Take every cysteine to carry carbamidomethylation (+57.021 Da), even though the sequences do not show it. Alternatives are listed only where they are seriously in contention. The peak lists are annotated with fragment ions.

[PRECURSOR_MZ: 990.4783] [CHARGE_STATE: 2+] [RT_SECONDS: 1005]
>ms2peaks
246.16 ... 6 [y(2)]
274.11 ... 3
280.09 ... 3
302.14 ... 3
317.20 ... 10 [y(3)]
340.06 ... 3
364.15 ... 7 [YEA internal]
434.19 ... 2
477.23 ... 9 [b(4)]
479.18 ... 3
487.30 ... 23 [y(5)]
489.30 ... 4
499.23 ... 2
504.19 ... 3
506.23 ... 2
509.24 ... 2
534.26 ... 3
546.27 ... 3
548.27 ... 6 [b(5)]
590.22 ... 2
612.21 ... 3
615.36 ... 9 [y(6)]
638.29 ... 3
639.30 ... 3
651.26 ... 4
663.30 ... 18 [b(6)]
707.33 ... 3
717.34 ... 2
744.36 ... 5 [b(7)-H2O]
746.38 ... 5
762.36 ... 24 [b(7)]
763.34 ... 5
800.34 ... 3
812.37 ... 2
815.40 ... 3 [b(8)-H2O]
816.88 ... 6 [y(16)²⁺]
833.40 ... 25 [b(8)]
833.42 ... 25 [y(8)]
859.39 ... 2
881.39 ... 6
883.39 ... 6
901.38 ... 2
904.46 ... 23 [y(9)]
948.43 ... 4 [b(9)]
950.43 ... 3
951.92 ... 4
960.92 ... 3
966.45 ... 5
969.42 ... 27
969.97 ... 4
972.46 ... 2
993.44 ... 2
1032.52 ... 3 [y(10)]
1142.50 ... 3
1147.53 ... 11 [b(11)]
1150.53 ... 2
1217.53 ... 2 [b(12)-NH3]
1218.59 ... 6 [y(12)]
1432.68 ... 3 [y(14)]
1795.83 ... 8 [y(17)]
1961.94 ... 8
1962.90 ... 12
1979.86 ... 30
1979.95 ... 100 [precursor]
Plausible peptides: {"AIYEADVADQASMQGLAAR": 0.99}
Molecular formula: C83H134N24O30S; Calculated mass: 1978.9418 Da; Mass error: +0.1 ppm; Explained intensity: 64%; Bonds covered: 14 of 18; Protein's organism: Akkermansia muciniphila; Observed mass: 1978.942 Da; Order taken from the database: A1-I2, S12-M13, G15-L16, A18-R19

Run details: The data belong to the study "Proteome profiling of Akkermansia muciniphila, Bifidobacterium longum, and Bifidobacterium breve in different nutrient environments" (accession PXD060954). The sample was taken from Akkermansia muciniphila ATCC BAA-835. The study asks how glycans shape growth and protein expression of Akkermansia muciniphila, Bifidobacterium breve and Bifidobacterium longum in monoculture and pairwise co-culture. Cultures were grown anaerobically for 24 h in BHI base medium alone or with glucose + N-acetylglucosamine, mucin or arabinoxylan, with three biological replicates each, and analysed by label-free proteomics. Sample conditions: strain: ATCC BAA-835; treatment: monoculture; medium: BHI base medium; material: cell pellet; time: 24 h. The protease here was trypsin. Acquired on timsTOF Pro.